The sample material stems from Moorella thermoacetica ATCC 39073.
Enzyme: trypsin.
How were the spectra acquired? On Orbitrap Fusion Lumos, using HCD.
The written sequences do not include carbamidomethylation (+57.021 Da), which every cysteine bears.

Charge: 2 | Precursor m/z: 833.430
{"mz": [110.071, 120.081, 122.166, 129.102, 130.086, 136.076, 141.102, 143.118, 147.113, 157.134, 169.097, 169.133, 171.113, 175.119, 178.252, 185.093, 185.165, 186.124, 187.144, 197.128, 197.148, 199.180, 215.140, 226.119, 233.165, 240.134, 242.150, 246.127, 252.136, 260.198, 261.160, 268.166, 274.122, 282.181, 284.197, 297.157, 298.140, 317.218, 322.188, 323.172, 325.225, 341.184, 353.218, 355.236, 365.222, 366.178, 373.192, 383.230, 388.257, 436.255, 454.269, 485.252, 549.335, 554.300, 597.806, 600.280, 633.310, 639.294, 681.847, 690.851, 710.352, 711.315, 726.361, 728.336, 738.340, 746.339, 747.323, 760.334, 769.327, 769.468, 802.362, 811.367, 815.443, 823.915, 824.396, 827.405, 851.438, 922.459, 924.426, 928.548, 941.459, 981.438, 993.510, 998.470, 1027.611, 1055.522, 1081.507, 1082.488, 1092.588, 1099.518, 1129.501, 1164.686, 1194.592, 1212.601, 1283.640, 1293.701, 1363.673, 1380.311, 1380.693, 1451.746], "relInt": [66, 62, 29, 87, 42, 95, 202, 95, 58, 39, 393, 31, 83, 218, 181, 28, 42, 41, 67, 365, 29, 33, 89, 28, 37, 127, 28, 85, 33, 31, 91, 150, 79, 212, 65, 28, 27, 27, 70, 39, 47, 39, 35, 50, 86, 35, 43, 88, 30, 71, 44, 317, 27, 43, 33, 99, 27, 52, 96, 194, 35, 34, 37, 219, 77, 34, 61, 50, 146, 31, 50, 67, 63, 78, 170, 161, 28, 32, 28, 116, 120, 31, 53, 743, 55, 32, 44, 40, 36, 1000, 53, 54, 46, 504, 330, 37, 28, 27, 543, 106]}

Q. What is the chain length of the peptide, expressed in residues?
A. A total of 15 residues.

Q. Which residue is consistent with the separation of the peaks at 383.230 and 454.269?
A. The interval measures 71.039 and matches alanine (A), residue mass 71.037.

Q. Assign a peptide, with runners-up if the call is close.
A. LTAPALTGNVQDYFR
Reliability: 90%

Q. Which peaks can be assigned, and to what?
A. {"175.119": "y1", "322.188": "y2", "485.252": "y3", "600.280": "y4", "728.336": "y5", "827.405": "y6", "998.470": "y8", "1099.518": "y9", "1212.601": "y10", "1283.640": "y11", "1380.693": "y12", "690.851": "y12^2", "215.140": "b2", "383.230": "b4", "454.269": "b5", "711.315": "y5-NH3", "924.426": "y7-NH3", "981.438": "y8-NH3", "1081.507": "y9-H2O", "1082.488": "y9-NH3", "1194.592": "y10-H2O", "597.806": "y10-H2O^2", "1363.673": "y12-NH3", "681.847": "y12-H2O^2", "197.128": "b2-H2O", "268.166": "b3-H2O", "365.222": "b4-H2O", "436.255": "b5-H2O", "549.335": "b6-H2O", "187.144": "a2", "355.236": "a4", "141.102": "internal-AP-CO", "169.097": "internal-AP", "240.134": "internal-APA", "282.181": "internal-PAL", "341.184": "internal-TAPA", "353.218": "internal-APAL", "120.081": "imm(F)", "136.076": "imm(Y)"}

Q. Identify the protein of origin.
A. ATPase involved in DNA repair-like protein (Moth_1788, Q2RHK0), residues 154 to 168 (shared; other genes: 2).

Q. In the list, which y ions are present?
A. y1, y2, y3, y4, y5, y6, y8, y9, y10, y11 and y12.

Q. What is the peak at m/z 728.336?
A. m/z 728.336 corresponds to y5, i.e. the last 5 residues (QDYFR), charge 1+.